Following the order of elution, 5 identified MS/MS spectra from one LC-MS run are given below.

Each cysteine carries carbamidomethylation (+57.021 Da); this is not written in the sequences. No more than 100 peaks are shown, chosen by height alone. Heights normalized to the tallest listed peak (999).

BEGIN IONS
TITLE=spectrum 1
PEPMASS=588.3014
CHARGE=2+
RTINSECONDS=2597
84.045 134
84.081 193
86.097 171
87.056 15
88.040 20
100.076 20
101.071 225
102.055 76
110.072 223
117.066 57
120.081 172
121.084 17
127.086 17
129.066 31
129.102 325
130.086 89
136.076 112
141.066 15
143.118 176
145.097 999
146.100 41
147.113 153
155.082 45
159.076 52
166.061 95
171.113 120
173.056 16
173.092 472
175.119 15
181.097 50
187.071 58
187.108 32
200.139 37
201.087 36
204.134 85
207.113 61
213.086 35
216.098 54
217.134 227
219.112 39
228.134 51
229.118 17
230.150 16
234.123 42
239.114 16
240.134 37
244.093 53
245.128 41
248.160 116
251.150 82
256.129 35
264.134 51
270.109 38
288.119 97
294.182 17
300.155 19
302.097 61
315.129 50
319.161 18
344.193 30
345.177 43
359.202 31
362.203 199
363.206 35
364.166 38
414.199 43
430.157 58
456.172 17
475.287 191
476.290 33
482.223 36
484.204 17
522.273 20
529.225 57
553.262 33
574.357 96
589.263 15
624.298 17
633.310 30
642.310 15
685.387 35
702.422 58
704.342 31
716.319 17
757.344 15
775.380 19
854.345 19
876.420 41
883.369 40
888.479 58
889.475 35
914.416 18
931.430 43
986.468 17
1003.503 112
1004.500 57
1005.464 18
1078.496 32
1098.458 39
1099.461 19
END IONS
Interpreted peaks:
mz,ion
84.045,imm E-18
84.081,imm K-17
86.097,imm L/I
87.056,imm N
88.040,imm D
101.071,imm Q
102.055,imm E
129.102,y1-18
130.086,y1-17
145.097,a2
146.100,a2 iso1
147.113,y1
155.082,b2-18
159.076,int. AD-28
173.056,int. DG
173.092,b2
187.071,int. AD
200.139,int. QV-28
216.098,int. NT
228.134,int. QV
230.150,y2-18
244.093,int. ADG
248.160,y2
270.109,b3-18
288.119,b3
302.097,int. DGE
315.129,int. GEQ
344.193,y3-18
345.177,y3-17
362.203,y3
363.206,y3 iso1
414.199,int. GEQV
430.157,int. DGEQ
456.172,b5-18
475.287,y4
476.290,y4 iso1
574.357,y5
685.387,y6-17
888.479,y8
889.475,y8 iso1
1003.503,y9
1004.500,y9 iso1
Best candidate: TADGEQVINTK (confident)
Modified residues: none | Monoisotopic mass: 1174.5830 Da | Intensity explained: 63% | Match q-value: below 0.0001 | Measured neutral mass: 1174.588 Da | Residues the ladder does not order: T1-A2, G4-Q6

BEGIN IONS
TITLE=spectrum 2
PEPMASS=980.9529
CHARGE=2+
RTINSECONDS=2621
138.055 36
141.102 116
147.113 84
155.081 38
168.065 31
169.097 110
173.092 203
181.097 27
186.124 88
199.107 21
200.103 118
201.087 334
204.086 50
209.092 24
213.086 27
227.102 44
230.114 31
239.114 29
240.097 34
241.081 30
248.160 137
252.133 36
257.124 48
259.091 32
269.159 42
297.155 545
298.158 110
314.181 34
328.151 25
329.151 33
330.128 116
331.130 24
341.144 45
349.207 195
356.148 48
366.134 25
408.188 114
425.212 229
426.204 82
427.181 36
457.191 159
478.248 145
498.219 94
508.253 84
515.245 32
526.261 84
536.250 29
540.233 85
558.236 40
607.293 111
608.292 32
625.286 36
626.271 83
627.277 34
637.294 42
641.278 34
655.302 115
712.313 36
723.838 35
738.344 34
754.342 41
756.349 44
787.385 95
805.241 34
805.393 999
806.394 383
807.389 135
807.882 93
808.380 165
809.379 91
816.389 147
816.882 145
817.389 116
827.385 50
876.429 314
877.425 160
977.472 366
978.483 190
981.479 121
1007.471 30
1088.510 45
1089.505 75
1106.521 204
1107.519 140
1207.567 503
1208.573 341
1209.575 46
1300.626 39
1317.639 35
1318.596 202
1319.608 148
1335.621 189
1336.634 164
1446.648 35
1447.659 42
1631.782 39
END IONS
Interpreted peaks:
mz,ion
141.102,int. PA-28
147.113,y1
169.097,int. PA
173.092,a2
181.097,int. PT-18
199.107,int. PT
200.103,int. AQ
201.087,b2
209.092,int. EP-18
227.102,int. EP
230.114,int. QT
241.081,int. EE-18
248.160,y2
257.124,int. QQ
259.091,int. EE
297.155,int. PAQ
298.158,int. PAQ iso1
328.151,int. PTE
330.128,b3
331.130,b3 iso1
349.207,y3
425.212,int. PAQQ
427.181,b4
457.191,int. PTEE
478.248,y4
498.219,b5
526.261,int. PAQQT
558.236,int. PTEET
607.293,y5
608.292,y5 iso1
626.271,b6
627.277,b6 iso1
655.302,int. PAQQTE
723.838,y13-17(2+)
754.342,b7
787.385,y7-18
805.393,y7
806.394,y7 iso1
816.389,y15(2+)
876.429,y8
877.425,y8 iso1
977.472,y9
978.483,y9 iso1
1088.510,y10-18
1106.521,y10
1107.519,y10 iso1
1207.567,y11
1208.573,y11 iso1
1209.575,y11 iso2
1318.596,y12-17
1319.608,y12-17 iso1
1335.621,y12
1336.634,y12 iso1
1446.648,y13-17
1447.659,y13-17 iso1
1631.782,y15
Best candidate: AEEPAQQTETAPTEETTK (confident)
Modified residues: none | Monoisotopic mass: 1959.8909 Da | Intensity explained: 78% | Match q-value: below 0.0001 | Measured neutral mass: 1959.891 Da | Residues the ladder does not order: A1-E2, P12-T13

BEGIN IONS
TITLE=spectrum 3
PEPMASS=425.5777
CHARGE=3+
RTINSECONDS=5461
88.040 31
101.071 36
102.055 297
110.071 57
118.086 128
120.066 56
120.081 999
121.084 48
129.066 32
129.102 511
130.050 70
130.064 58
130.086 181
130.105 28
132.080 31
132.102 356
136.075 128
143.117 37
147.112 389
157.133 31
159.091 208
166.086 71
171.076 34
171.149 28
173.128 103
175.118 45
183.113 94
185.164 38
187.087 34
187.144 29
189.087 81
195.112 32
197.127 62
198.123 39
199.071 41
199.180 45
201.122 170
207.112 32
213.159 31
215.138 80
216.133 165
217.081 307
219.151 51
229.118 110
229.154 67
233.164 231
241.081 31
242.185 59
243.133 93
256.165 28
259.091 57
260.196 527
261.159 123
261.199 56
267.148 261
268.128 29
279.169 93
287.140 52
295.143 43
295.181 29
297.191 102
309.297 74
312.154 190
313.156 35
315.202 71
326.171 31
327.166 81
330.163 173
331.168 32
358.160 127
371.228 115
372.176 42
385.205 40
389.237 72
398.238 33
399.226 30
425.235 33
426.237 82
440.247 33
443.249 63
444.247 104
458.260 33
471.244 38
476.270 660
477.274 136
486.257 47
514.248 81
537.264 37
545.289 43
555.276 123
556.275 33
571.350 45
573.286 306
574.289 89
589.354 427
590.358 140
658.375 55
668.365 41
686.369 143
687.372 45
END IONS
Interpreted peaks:
mz,ion
102.055,imm E
129.102,y1-18
130.086,y1-17
147.112,y1
198.123,b2-18
216.133,b2
242.185,y2-18
260.196,y2
261.199,y2 iso1
295.181,y5(2+)
297.191,b3-18
312.154,int. LSE-18
313.156,int. LSE-18 iso1
315.202,b3
330.163,int. LSE
331.168,int. LSE iso1
358.160,int. VEE
371.228,y3-18
372.176,int. EEI
389.237,y3
443.249,int. EILS
444.247,b4
458.260,y4-18
471.244,int. VEEI
476.270,y4
477.274,y4 iso1
486.257,int. KVEE
545.289,a5
555.276,b5-18
556.275,b5-18 iso1
573.286,b5
574.289,b5 iso1
589.354,y5
590.358,y5 iso1
658.375,a6
668.365,b6-18
686.369,b6
687.372,b6 iso1
Best candidate: SKVEEILSELK (confident)
Modified residues: none | Monoisotopic mass: 1273.7129 Da | Intensity explained: 51% | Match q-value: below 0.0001 | Measured neutral mass: 1273.711 Da | Residues the ladder does not order: S1-K2

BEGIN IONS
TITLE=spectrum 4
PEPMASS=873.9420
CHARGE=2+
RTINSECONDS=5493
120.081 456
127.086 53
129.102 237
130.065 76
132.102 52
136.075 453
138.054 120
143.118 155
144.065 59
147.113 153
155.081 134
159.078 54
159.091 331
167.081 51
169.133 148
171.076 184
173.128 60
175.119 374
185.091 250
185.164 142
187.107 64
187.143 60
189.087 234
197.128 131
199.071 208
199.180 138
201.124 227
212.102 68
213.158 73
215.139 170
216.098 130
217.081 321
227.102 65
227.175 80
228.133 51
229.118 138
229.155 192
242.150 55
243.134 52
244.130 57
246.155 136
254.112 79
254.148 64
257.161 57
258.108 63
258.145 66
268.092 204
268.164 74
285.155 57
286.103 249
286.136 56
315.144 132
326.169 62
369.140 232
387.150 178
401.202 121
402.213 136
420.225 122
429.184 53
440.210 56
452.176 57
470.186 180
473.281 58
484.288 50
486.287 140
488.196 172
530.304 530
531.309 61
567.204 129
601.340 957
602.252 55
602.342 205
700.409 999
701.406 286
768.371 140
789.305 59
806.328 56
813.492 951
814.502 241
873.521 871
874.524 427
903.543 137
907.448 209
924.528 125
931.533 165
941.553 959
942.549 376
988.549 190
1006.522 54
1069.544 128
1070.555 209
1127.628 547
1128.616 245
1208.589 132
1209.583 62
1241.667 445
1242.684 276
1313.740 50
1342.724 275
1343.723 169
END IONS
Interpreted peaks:
mz,ion
159.091,imm W
175.119,y1
185.164,int. IV-28
189.087,a2
199.071,b2-18
213.158,int. IV
216.098,int. TN
217.081,b2
228.133,int. NL
242.150,int. QI
246.155,y2
285.155,int. GNL
286.103,b3-18
315.144,int. WQ
387.150,b4-18
429.184,int. NWQ
473.281,y4
488.196,b5-18
530.304,y5
531.309,y5 iso1
601.340,y6
602.342,y6 iso1
700.409,y7
789.305,b7-17
806.328,b7
813.492,y8
814.502,y8 iso1
924.528,y9-17
941.553,y9
942.549,y9 iso1
1127.628,y10
1241.667,y11
1342.724,y12
1343.723,y12 iso1
Best candidate: DTSTTNWQIVAGNLAR (confident)
Modified residues: none | Monoisotopic mass: 1745.8697 Da | Intensity explained: 50% | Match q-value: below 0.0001 | Measured neutral mass: 1745.869 Da | Residues the ladder does not order: D1-T2, S3-T4, N13-L14

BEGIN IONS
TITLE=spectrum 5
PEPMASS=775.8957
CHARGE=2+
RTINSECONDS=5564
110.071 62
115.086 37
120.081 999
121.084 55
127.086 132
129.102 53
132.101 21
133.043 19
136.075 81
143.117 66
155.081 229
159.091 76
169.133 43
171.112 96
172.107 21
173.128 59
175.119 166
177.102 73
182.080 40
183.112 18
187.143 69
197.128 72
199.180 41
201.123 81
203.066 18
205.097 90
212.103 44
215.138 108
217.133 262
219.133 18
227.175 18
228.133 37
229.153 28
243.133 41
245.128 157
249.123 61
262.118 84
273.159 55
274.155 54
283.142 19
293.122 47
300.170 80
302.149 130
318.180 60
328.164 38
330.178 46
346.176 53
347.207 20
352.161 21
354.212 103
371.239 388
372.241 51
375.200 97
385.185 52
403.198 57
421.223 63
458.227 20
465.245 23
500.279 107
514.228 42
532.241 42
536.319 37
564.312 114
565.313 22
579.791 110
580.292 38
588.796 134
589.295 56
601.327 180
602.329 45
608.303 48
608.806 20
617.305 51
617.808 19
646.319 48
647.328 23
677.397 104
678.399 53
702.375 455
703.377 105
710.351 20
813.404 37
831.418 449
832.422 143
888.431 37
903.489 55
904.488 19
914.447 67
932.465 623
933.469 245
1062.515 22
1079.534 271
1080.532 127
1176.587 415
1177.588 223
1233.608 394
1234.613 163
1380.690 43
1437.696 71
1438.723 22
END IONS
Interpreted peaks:
mz,ion
120.081,imm F
121.084,imm F iso1
127.086,int. GP-28
143.117,a2
155.081,int. GP
169.133,int. PV-28
171.112,b2
175.119,y1
177.102,int. GF-28
197.128,int. PV
205.097,int. GF
217.133,int. PF-28
245.128,int. PF
249.123,int. FT
262.118,int. GFG
300.170,b3-18
302.149,int. FGP
318.180,b3
328.164,int. PFT-18
346.176,int. PFT
347.207,a4
354.212,y3-17
371.239,y3
372.241,y3 iso1
375.200,b4
403.198,int. GPFT
458.227,y8-17(2+)
500.279,y4
579.791,y10-18(2+)
580.292,y10-18(2+) iso1
588.796,y10(2+)
589.295,y10(2+) iso1
601.327,y5
602.329,y5 iso1
608.303,y11-18(2+)
608.806,y11-18(2+) iso1
617.305,y11(2+)
617.808,y11(2+) iso1
702.375,y6
703.377,y6 iso1
710.351,y13-18(2+)
813.404,y7-18
831.418,y7
832.422,y7 iso1
914.447,y8-18
932.465,y8
933.469,y8 iso1
1062.515,y9-17
1079.534,y9
1080.532,y9 iso1
1176.587,y10
1177.588,y10 iso1
1233.608,y11
1234.613,y11 iso1
1437.696,y13
Best candidate: LGFGPFTETTEPVR (confident)
Modified residues: none | Monoisotopic mass: 1549.7777 Da | Intensity explained: 80% | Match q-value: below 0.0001 | Measured neutral mass: 1549.777 Da | Residues the ladder does not order: P12-V13

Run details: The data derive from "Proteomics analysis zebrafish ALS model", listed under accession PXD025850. Organism: Danio rerio. Sample details: material: whole larvae; time: 6 days post fertilization. The proteins were cleaved with trypsin. The peptides were measured on Q Exactive.